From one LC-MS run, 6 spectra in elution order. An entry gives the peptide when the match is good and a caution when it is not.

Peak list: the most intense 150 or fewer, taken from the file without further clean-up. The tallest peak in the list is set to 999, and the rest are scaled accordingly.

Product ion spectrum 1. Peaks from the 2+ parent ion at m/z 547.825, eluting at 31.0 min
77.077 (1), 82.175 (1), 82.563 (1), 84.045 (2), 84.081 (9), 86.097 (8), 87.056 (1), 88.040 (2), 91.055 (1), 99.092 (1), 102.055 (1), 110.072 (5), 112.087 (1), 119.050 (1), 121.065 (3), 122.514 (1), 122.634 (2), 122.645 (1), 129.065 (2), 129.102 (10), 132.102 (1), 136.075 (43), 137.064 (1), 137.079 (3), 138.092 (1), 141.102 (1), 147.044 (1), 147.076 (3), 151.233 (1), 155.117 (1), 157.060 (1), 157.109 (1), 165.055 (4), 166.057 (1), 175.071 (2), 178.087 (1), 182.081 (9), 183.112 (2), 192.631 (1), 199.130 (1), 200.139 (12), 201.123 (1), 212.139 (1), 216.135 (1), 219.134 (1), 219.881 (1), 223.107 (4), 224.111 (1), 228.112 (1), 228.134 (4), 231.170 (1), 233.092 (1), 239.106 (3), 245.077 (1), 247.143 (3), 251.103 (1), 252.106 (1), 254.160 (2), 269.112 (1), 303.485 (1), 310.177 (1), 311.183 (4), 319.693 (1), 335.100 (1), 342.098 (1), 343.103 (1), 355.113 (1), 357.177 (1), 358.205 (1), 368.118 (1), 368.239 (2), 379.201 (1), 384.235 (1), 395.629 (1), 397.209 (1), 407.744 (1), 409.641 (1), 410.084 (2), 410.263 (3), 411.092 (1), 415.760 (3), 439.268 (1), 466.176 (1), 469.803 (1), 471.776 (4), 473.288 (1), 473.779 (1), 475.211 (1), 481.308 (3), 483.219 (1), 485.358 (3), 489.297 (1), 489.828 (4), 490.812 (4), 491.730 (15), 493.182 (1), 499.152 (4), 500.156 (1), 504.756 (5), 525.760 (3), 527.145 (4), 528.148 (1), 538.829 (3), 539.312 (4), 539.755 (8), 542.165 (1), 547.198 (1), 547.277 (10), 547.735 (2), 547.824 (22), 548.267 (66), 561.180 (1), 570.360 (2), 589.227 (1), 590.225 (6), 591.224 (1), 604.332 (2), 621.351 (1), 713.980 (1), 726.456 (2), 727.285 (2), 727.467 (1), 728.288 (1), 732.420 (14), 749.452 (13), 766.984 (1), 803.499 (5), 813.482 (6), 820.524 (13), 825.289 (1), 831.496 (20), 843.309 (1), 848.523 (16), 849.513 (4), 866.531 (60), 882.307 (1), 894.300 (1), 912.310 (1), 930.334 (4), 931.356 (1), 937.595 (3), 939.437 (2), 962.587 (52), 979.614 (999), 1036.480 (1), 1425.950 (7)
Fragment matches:
* 84.081 = Imm-K-17
* 86.097 = Imm-L/I
* 87.056 = Imm-N
* 88.040 = a1
* 112.087 = Imm-R-17
* 132.102 = y1
* 231.170 = y2
* 254.160 = int PR
* 410.263 = int PRR
* 439.268 = int PNKV
* 538.829 = precursor-18^2
* 539.312 = precursor-17^2
* 547.824 = precursor^2
* 570.360 = y5
* 604.332 = b5-18
* 726.456 = y6
* 749.452 = int PRRPNK
* 962.587 = y8-17
* 979.614 = y8
Sequence: DPRRPNKVL [low, 60%] / none of these [low, 40%]

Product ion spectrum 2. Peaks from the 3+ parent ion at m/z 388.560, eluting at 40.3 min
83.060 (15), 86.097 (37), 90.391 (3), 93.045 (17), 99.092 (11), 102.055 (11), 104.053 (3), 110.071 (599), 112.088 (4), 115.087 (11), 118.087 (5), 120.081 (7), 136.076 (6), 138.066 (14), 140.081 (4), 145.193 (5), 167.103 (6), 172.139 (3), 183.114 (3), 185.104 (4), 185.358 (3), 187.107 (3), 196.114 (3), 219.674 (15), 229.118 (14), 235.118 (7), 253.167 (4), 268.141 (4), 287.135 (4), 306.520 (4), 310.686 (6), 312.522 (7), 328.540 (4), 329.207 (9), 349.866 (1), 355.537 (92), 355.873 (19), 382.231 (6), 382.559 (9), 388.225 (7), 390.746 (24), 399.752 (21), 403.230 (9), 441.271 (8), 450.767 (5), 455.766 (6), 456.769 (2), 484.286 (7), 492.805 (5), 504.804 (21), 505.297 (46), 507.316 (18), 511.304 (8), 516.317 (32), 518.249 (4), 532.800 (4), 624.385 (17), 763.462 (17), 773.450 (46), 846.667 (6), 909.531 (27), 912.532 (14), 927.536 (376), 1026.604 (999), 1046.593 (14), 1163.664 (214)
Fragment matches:
* 86.097 = Imm-L/I
* 102.055 = Imm-E
* 110.071 = Imm-H
* 112.088 = Imm-R-17
* 118.087 = y1
* 187.107 = b3-18^2
* 196.114 = b3^2
* 229.118 = y2-18
* 235.118 = b2
* 268.141 = b5^2
* 382.559 = precursor-18^3
* 403.230 = y3
* 450.767 = b8-17^2
* 504.804 = y9-18^2
* 505.297 = y9-17^2
* 516.317 = y4
* 518.249 = b5-17
* 624.385 = int PRGSIL
* 773.450 = y7
* 912.532 = y8-17
* 1026.604 = y9
* 1046.593 = b9
* 1163.664 = precursor
Sequence: HPRGSILREV [high, 90%]
Explained intensity: 72%; Protein: WD repeat-containing protein 11 (WDR11, Q9BZH6); Position in protein: 441-450; Organism: Homo sapiens; Residues the ladder does not order: G4-S5, R8-E9

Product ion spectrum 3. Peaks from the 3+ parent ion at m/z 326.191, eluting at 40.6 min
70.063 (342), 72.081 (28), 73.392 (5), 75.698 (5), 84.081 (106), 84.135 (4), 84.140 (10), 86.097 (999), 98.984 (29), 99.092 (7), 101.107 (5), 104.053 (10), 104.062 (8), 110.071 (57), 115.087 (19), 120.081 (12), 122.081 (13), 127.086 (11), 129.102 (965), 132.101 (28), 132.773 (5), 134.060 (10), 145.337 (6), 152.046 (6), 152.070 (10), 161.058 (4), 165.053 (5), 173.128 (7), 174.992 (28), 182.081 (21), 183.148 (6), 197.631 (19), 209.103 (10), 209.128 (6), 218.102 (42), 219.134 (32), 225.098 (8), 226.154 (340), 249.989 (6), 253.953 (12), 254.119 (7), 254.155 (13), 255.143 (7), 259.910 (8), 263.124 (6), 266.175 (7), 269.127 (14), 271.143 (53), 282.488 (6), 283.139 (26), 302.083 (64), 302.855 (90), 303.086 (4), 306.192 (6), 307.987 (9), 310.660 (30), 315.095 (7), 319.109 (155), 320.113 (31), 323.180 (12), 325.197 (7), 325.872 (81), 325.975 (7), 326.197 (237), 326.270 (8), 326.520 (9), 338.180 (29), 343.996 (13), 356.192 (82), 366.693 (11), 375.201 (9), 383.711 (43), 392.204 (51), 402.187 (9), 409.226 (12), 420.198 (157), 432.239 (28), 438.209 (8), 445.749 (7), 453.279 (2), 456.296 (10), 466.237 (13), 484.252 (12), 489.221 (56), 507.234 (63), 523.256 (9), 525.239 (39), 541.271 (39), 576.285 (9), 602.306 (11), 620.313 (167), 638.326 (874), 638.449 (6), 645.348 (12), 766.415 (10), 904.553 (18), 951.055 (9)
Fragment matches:
* 70.063 = Imm-P
* 84.081 = Imm-K-17
* 86.097 = Imm-L/I
* 101.107 = Imm-K
* 110.071 = Imm-H
* 132.101 = y1
* 183.148 = a2
* 209.103 = int AH
* 219.134 = y2
* 225.098 = int HS
* 226.154 = int PK
* 271.143 = y6^2
* 283.139 = int PGGA
* 310.660 = y7-18^2
* 338.180 = y3-18
* 356.192 = y3
* 375.201 = y8-17^2
* 383.711 = y8^2
* 420.198 = int PGGAH
* 432.239 = y9^2
* 466.237 = y5-18
* 484.252 = y5
* 507.234 = int PGGAHS
* 523.256 = y6-18
* 541.271 = y6
* 620.313 = y7-18
* 638.326 = y7
* 766.415 = y8
Sequence: LPKPGGAHSL [very high, 99%]
Explained intensity: 60%; Protein: Alpha-mannosidase 2C1 (MAN2C1, Q9NTJ4); Position in protein: 640-649; Organism: Homo sapiens; Residues the ladder does not order: G6-A7

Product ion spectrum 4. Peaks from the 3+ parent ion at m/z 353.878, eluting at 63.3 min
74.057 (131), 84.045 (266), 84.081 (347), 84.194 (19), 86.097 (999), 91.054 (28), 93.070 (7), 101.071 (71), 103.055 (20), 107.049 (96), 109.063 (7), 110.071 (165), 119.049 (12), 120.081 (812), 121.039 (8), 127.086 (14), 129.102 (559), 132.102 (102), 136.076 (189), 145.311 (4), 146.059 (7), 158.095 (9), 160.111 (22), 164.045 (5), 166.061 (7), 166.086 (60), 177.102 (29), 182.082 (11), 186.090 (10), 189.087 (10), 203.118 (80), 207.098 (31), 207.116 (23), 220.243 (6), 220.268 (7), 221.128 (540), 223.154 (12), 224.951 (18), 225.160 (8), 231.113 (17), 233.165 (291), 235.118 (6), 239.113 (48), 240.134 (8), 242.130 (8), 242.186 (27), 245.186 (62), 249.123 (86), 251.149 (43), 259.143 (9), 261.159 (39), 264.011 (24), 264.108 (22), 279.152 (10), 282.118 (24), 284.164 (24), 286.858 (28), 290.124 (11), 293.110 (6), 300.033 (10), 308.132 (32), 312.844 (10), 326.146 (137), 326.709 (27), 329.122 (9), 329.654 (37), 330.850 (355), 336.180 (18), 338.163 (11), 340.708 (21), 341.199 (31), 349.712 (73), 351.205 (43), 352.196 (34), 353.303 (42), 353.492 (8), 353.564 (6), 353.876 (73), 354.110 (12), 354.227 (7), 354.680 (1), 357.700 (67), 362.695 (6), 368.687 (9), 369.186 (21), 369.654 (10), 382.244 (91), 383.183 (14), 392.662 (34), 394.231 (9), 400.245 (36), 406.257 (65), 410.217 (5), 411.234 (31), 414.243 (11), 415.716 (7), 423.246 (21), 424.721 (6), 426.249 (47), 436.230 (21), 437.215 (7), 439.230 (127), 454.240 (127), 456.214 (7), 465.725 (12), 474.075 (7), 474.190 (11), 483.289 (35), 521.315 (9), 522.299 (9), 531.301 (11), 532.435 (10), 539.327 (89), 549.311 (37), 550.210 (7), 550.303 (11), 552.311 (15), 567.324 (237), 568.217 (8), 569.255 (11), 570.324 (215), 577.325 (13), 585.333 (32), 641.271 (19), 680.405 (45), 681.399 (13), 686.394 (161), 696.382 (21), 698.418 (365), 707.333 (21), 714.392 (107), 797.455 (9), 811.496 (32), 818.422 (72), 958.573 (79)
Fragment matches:
* 84.081 = Imm-K-17
* 86.097 = Imm-L/I
* 110.071 = Imm-H
* 120.081 = Imm-F
* 132.102 = y1
* 189.087 = int ST
* 221.128 = a2
* 223.154 = int HL-28
* 231.113 = b2-18
* 233.165 = int FI-28
* 239.113 = int TH
* 242.186 = int IK
* 245.186 = y2
* 249.123 = b2
* 251.149 = int HL
* 261.159 = int FI
* 308.132 = int STH-18
* 326.146 = int STH
* 340.708 = y6-18^2
* 341.199 = y6-17^2
* 349.712 = y6^2
* 352.196 = int THL
* 353.876 = precursor^3
* 382.244 = y3
* 406.257 = y7^2
* 439.230 = int STHL
* 454.240 = int KSTH
* 483.289 = y4
* 552.311 = y5-18
* 570.324 = y5
* 680.405 = y6-18
* 681.399 = y6-17
* 698.418 = y6
* 811.496 = y7
* 958.573 = y8
Sequence: TFIKSTHLL [very high, 99%]
Explained intensity: 58%; Protein: Zinc finger protein 264 (ZNF264, O43296); Position in protein: 239-247; Organism: Homo sapiens; Residues the ladder does not order: none

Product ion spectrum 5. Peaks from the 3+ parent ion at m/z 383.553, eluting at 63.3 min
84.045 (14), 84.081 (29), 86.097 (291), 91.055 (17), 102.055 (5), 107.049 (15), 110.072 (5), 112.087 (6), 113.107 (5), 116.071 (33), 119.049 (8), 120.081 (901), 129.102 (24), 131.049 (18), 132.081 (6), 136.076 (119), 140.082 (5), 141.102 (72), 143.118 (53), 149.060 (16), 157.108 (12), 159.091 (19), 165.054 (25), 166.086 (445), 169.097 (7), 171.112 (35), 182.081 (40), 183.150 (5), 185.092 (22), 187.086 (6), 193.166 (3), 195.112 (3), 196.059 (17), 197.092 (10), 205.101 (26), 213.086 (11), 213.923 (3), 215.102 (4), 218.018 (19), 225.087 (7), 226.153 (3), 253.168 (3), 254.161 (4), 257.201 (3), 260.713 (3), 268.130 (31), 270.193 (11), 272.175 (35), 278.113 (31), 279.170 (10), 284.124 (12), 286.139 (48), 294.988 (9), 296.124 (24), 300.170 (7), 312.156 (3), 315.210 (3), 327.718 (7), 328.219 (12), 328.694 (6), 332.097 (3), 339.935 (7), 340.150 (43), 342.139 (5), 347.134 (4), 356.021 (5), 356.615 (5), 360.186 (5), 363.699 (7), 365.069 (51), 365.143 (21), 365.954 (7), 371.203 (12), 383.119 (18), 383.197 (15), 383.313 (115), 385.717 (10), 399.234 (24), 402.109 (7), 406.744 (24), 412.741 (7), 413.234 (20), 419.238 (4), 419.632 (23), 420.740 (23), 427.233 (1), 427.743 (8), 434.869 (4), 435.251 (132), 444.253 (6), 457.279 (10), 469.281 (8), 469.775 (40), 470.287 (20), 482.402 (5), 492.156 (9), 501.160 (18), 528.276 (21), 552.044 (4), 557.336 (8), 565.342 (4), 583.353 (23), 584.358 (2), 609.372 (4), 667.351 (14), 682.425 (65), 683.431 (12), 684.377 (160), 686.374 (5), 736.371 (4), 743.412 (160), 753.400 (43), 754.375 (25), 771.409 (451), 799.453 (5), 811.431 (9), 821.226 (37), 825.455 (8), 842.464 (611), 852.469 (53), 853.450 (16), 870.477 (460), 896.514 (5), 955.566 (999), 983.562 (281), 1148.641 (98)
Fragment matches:
* 84.045 = Imm-E-18
* 86.097 = Imm-L/I
* 102.055 = Imm-E
* 112.087 = Imm-R-17
* 120.081 = Imm-F
* 166.086 = y1
* 253.168 = b2-17
* 270.193 = b2
* 279.170 = y2
* 399.234 = b3
* 427.233 = b7-17^2
* 528.276 = b4
* 667.351 = b5-17
* 684.377 = b5
* 743.412 = a6
* 753.400 = b6-18
* 771.409 = b6
* 852.469 = b7-18
* 853.450 = b7-17
* 870.477 = b7
* 955.566 = a8
* 983.562 = b8
* 1148.641 = precursor
Sequence: RLEERSVLF [very high, 99%]
Explained intensity: 64%; Protein: Protein unc-45 homolog A (UNC45A, Q9H3U1); Position in protein: 579-587; Organism: Homo sapiens; Residues the ladder does not order: R1-L2

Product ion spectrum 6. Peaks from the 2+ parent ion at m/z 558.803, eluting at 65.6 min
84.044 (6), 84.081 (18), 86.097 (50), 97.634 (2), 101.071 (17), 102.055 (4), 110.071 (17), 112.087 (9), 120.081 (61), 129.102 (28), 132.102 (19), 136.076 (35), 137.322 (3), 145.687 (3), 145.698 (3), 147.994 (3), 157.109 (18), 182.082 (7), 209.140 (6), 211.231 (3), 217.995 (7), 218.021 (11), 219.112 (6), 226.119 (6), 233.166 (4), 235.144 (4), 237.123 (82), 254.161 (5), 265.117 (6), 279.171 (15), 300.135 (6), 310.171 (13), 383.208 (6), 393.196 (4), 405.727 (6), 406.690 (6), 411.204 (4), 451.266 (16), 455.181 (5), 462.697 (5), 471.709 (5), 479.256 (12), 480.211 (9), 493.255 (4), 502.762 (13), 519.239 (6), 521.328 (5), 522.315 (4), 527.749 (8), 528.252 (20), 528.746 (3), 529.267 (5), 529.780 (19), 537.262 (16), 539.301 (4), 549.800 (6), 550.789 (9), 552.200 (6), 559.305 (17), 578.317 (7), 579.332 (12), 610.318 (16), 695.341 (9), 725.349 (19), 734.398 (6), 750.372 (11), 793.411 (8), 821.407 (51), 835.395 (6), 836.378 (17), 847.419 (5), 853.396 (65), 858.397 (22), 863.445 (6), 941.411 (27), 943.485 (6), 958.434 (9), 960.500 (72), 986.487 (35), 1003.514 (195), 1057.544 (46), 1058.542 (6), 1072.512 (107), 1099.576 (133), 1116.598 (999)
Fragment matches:
* 84.044 = Imm-E-18
* 86.097 = Imm-L/I
* 102.055 = Imm-E
* 112.087 = Imm-R-17
* 120.081 = Imm-F
* 132.102 = y1
* 254.161 = b2
* 279.171 = y2
* 310.171 = b5-17^2
* 383.208 = b3
* 411.204 = b7-17^2
* 493.255 = b8^2
* 539.301 = b4
* 549.800 = precursor-18^2
* 734.398 = y6
* 750.372 = b6-17
* 821.407 = b7-17
* 863.445 = y7
* 943.485 = y8-17
* 960.500 = y8
* 1116.598 = precursor
Sequence: RPERPMAFL [high, 90%]
Explained intensity: 52%; Protein: cAMP-dependent protein kinase type I-alpha regulatory subunit (PRKAR1A, P10644); Position in protein: 42-50; Organism: Homo sapiens; Residues the ladder does not order: P5-A7

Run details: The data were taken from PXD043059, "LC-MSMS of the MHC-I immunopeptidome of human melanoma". Organism(s): Homo sapiens. Tissue or cell lysis in CHAPS buffer, MHC I immunoprecipitation with W6/32 antibody beads, acid elution, C18 stage-tip peptide isolation; nanoLC-MS/MS on Orbitrap (Q Exactive HF / HF-X), positive mode, data-dependent acquisition. Sample details: extract: MHC class I immunoprecipitated peptides. The peptides under study were measured in the absence of a protease digestion step.